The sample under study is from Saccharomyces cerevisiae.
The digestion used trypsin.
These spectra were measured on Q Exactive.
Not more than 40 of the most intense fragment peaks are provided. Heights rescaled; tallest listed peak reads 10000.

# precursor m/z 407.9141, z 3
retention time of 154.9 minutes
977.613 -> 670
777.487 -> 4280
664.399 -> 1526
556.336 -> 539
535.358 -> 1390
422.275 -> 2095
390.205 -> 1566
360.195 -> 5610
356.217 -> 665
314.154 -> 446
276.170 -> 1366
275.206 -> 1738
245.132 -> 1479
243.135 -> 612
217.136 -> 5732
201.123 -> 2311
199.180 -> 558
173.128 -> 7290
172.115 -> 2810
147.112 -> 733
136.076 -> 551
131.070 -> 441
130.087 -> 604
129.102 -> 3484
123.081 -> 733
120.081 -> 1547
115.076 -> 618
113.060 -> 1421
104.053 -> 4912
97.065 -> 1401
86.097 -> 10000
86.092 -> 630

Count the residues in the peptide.
Residues: 10.

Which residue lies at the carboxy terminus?
K (lysine).

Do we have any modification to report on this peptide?
No, there is none to report.

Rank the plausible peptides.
{"MLSILEIFKK": "99%"}

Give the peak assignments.
| m/z | ion |
|---|---|
| 86.097 | immonium L/I |
| 104.053 | immonium M |
| 120.081 | immonium F |
| 129.102 | y1-18 |
| 130.087 | y1-17 |
| 147.112 | y1 |
| 173.128 | int(LS-28) |
| 201.123 | int(LS) |
| 217.136 | a2 |
| 243.135 | int(LE) |
| 245.132 | b2 |
| 275.206 | y2 |
| 276.170 | int(FK) |
| 314.154 | b3-18 |
| 356.217 | int(ILE) |
| 390.205 | int(EIF) |
| 422.275 | y3 |
| 535.358 | y4 |
| 664.399 | y5 |
| 777.487 | y6 |
| 977.613 | y8 |

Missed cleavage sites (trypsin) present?
1: after K9.

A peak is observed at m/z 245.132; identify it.
The peak at m/z 245.132 is b2: the first 2 residues (ML), charge 1+.